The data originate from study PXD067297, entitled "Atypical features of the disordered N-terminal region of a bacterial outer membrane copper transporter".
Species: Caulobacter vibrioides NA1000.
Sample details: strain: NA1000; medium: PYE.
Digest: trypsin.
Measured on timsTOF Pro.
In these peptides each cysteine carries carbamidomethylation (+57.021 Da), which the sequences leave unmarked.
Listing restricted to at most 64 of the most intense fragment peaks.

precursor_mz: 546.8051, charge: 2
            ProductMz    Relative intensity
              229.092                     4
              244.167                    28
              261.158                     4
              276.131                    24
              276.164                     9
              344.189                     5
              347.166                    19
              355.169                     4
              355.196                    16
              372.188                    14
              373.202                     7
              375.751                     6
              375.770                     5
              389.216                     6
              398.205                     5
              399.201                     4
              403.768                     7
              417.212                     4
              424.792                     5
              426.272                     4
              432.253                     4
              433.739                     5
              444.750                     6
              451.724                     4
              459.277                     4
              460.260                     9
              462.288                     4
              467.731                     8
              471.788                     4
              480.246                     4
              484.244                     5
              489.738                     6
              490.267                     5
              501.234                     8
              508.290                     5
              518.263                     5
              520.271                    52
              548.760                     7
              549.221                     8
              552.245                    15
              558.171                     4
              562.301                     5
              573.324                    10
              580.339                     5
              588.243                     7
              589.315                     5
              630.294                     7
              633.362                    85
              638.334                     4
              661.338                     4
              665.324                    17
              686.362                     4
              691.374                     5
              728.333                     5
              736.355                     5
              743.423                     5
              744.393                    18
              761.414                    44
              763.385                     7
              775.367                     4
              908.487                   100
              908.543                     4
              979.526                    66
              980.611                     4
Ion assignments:
- 244.167: y2 +PK
- 373.202: y3 +E
- 520.271: y4 +F
- 633.362: y5 +L
- 761.414: y6 +Q
- 908.487: y7 +F
- 979.526: y8 +A
- 490.267: y8^2
- 460.260: b4
- 355.196: y3-H2O
- 743.423: y6-H2O
- 744.393: y6-NH3
- 261.158: int(LF)
- 389.216: int(FQL)
- 518.263: int(QLFE)
Top candidate: IAFQLFEPK (confidence 0.99)
Molecular formula: C54H81N11O13 | Calculated mass: 1091.6015 Da | Precursor mass error: -5.4 ppm | Intensity explained: 59% | From protein: Electron transport complex I subunit, NADH-ubiquinone oxidoreductase (CCNA_01453, A0A0H3C847) | Taxon: Caulobacter vibrioides | Observed mass: 1091.596 Da | Order taken from the database: P8-K9